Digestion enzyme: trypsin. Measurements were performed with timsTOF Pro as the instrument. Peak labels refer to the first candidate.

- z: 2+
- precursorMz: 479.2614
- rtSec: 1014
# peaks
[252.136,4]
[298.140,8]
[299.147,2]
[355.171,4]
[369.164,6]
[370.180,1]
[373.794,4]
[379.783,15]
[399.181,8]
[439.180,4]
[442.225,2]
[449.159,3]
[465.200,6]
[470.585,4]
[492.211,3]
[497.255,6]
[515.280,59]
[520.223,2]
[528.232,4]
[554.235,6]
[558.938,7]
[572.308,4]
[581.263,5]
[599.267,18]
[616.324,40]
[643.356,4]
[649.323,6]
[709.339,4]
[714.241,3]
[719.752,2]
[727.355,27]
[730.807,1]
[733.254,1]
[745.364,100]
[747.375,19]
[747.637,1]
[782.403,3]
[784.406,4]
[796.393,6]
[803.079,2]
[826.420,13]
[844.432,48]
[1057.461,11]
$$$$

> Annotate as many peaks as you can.
515.280	y5
616.324	y6
745.364	y7
844.432	y8
727.355	y7-H2O
826.420	y8-H2O
298.140	internal PEA

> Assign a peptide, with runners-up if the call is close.
1. LVETPEAAK: 99%

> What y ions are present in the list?
y5, y6, y7 and y8.

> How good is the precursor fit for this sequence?
We calculate m/z 479.2662, so the error is -10.0 ppm.

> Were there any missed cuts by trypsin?
None present.